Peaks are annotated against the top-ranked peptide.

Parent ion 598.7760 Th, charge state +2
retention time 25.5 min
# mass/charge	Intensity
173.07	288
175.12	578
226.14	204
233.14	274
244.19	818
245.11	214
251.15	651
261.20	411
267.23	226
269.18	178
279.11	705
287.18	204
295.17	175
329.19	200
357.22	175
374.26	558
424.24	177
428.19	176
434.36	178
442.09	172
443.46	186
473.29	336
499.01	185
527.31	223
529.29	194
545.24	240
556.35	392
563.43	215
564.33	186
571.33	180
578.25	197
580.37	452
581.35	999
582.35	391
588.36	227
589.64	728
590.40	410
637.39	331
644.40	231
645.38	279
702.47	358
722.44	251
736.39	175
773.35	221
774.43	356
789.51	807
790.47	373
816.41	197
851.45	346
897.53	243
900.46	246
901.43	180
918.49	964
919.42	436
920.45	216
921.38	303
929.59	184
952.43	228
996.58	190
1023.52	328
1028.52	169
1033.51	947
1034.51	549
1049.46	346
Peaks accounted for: a2 (251.15) | y2 (261.20) | b2 (279.11) | y3-NH3 (357.22) | y3 (374.26) | y4 (473.29) | y5-NH3 (571.33) | y5 (588.36) | prec-H2O++ (589.64) | y6 (702.47) | y7 (789.51) | y7 isotope (790.47) | y8-H2O (900.46) | y8 (918.49) | y8 isotope (919.42) | y9 (1033.51) | y9 isotope (1034.51)
Possible identities:
* YDESNDVLNK: 99%
Modifications: none | Molecular formula: C50H77N13O21 | Intensity explained: 40% | Cleavages seen: 8 of 9 | Neutral mass: 1195.537 Da | Residues whose order the peaks leave open: N9-K10

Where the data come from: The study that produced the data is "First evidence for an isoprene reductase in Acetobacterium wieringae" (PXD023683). Experimental condition: organism: enrichment culture (Acetobacterium wieringae and Comamonas sp.); material: cells; medium: H2/bicarbonate minimal medium; treatment: no isoprene; time: 10 days. The peptides result from digestion with trypsin. Spectra from Orbitrap Fusion Lumos, fragmentation method HCD. Fragments were measured at unit resolution, so match them within 0.5 m/z.